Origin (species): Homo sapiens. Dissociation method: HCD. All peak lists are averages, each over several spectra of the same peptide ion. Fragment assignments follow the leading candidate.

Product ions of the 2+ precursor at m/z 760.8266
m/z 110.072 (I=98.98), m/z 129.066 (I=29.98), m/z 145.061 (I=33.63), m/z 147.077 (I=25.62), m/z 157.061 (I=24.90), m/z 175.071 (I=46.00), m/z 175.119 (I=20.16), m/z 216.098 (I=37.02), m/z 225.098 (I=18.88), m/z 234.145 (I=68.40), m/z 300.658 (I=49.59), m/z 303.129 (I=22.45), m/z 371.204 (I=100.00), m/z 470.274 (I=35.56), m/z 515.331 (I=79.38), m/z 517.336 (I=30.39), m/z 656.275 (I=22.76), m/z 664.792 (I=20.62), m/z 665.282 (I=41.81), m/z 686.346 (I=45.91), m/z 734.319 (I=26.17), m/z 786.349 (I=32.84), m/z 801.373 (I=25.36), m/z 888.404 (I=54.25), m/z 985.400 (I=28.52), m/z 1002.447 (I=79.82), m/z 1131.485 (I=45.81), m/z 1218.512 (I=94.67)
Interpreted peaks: 371.204 y3, 110.072 imm(H), 1218.512 y11, 1002.447 y9, 234.145 y2, 888.404 y8, 175.071 b2, 686.346 y6, 1131.485 y10, 665.282 y12-NH3²⁺, 216.098 int. SQ, 470.274 y4, 147.077 a2, 801.373 y7, 157.061 b2-H2O, 303.129 b3, 664.792 y12-H2O²⁺, 225.098 int. HS
Best hit: SSQSENSDSEVHSK (0.99)
PTMs: none; Elemental formula: C58H93N19O29; Calculated monoisotopic mass: 1519.6387 Da; Intensity explained: 71%; Protein's organism: Homo sapiens; Residues the ladder does not order: S9-E10, S13-K14